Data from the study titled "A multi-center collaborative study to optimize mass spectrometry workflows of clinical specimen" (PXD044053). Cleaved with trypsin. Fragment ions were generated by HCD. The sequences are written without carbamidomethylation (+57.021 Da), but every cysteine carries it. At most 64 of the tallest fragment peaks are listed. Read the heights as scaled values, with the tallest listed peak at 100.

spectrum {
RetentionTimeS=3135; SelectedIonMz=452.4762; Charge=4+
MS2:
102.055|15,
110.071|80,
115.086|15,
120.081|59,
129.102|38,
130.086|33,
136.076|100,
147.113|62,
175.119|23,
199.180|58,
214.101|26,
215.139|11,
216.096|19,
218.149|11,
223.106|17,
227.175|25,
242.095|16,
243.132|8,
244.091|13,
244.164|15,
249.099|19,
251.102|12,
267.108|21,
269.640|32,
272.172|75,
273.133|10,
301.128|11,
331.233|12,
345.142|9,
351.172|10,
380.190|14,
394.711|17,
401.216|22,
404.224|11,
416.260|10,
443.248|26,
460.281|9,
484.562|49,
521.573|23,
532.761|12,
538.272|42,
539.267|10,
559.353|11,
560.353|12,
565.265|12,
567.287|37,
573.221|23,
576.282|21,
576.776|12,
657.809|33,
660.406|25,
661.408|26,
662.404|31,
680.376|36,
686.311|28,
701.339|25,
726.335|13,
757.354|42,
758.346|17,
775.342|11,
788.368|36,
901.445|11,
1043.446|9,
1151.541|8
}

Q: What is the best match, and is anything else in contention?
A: LLEHYSYLSYHEPR
Est. probability: 0.99

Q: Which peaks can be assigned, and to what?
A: 175.119 = y1 | 272.172 = y2 | 401.216 = y3 | 538.272 = y4 | 269.640 = y4++ | 701.339 = y5 | 351.172 = y5++ | 788.368 = y6 | 901.445 = y7 | 532.761 = y8++ | 1151.541 = y9 | 576.282 = y9++ | 657.809 = y10++ | 726.335 = y11++ | 484.562 = y11+++ | 565.265 = y13+++ | 227.175 = b2 | 199.180 = a2 | 215.139 = internal LE-CO | 223.106 = internal YS-CO | 243.132 = internal LE | 249.099 = internal EH-H2O | 251.102 = internal YS | 267.108 = internal EH | 273.133 = internal HY-CO | 301.128 = internal HY | 380.190 = internal LEH | 102.055 = imm. E | 110.071 = imm. H | 136.076 = imm. Y